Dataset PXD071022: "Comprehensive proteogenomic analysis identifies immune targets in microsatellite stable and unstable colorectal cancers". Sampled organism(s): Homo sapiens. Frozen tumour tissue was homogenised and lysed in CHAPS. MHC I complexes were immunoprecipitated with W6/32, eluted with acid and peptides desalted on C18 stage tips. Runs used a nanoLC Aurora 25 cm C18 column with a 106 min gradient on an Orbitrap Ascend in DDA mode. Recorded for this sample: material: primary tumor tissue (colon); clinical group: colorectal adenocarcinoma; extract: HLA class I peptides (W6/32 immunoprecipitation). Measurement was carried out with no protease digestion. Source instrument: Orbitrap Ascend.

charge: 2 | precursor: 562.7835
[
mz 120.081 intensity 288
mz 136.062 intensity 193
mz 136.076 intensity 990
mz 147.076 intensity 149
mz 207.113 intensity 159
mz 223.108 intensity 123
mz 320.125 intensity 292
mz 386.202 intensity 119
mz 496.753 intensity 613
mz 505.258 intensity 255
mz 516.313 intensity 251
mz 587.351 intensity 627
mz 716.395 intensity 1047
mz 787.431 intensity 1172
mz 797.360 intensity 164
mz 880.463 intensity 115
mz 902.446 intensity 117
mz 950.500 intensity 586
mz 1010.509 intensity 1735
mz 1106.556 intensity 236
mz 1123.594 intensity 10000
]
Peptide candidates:
  SSYAEALREV [99%]
Mods: none
Formula: C48H77N13O18
Theoretical neutral mass: 1123.5510 Da
Mass error: +1.3 ppm
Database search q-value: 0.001
Order not shown by the fragments: L7-V10
Annotation: Y immonium (136.076), a2 (147.076), b3-H2O (320.125), y3-NH3 (386.202), y4 (516.313), y5 (587.351), y6 (716.395), y7 (787.431), y8 (950.500)